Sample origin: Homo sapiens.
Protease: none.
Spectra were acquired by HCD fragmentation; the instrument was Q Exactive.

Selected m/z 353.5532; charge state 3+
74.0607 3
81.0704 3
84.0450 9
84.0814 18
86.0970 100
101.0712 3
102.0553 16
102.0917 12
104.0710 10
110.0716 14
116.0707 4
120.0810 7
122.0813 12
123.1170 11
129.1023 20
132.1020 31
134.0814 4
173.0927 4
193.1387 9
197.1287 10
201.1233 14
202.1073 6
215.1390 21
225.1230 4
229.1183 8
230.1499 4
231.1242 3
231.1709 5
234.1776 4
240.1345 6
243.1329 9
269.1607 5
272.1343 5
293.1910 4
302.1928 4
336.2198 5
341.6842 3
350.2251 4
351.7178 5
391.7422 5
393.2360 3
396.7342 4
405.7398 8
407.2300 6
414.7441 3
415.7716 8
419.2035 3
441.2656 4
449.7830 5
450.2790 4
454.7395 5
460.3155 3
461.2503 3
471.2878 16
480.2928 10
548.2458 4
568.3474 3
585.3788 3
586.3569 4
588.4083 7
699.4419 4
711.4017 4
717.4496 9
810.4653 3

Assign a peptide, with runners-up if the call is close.
VEIEKTKVL
Conf.: very high

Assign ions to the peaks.
74.0607 T immonium, 84.0450 E-H2O immonium, 84.0814 K-NH3 immonium, 86.0970 L/I immonium, 102.0553 E immonium, 132.1020 y1+, 201.1233 a2+, 215.1390 int. EI-CO, 225.1230 int. EI-H2O, 229.1183 b2+, 230.1499 int. KT, 231.1709 y2+, 243.1329 int. EI, 350.2251 y6-H2O++, 405.7398 b7-H2O++, 414.7441 b7++, 415.7716 y7++, 460.3155 y4+, 471.2878 y8-H2O++, 480.2928 y8++, 588.4083 y5+, 699.4419 y6-H2O+, 717.4496 y6+, 810.4653 b7-H2O+

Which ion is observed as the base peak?
Ion: L/I immonium. m/z: 86.0970. Corresponds to the immonium ion of leucine or isoleucine.

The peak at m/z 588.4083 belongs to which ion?
Ion y5+ is the peak at m/z 588.4083: the last 5 residues (KTKVL), charge 1+.

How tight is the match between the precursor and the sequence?
The theoretical m/z is 353.5534, which gives an error of -0.5 ppm.